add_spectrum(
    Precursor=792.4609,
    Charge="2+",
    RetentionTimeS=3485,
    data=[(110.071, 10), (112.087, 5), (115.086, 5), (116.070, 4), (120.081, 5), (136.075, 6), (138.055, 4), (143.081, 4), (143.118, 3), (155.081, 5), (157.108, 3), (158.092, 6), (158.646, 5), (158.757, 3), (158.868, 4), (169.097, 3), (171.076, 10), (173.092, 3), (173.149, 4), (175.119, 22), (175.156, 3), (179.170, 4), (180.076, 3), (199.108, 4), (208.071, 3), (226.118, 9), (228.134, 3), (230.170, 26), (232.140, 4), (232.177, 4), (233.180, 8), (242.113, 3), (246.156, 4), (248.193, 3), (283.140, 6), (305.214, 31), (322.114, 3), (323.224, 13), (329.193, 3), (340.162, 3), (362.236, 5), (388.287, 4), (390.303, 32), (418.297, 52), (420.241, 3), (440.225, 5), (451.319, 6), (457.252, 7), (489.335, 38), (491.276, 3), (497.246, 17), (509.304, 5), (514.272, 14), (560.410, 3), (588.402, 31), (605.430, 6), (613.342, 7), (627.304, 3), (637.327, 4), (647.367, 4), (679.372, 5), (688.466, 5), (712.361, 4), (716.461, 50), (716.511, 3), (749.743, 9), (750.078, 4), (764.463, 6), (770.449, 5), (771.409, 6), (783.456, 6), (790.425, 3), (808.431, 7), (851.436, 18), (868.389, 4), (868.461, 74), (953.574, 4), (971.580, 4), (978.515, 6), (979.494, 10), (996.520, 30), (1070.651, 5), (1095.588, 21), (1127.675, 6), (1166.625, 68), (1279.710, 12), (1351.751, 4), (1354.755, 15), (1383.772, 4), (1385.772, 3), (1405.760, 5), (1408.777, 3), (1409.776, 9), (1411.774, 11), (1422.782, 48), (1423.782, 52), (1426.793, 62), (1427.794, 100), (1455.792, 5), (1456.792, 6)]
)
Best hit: (tmtpro)-IAVQPGTVGPQGR 0.99
Molecular formula: C63[13C]7H119N19[15N]2O20
Matched intensity: 51%
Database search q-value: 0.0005
Organism: Homo sapiens
Measured neutral mass: 1582.907 Da
Assigned peaks:
  868.461 y9
  1166.625 y12
  418.297 b1
  716.461 b4
  489.335 b2
  390.303 a1
  588.402 b3
  305.214 intact tag
  996.520 y10
  175.119 y1
  1095.588 y11
  851.436 y9-NH3
  497.246 y5-NH3
  514.272 y5
  979.494 y10-NH3
  226.118 QP internal
  457.252 y4
  613.342 y6
  771.409 y8
  783.456 p-H2O 2+
  283.140 QPG internal
  978.515 y10-H2O
  158.092 y1-NH3
  1127.675 b9
  688.466 a4
  440.225 y4-NH3
  1070.651 b8
  155.081 PG internal
  112.087 immonium R-NH3
  971.580 b7
  232.140 y2
  953.574 b7-H2O
  228.134 VQ internal
  560.410 a3
  340.162 GPQG internal
  157.108 y1-H2O

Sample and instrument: Taxon: Homo sapiens. Proteolysis: trypsin. Precursors were fragmented using HCD; instrument: Orbitrap Exploris 480.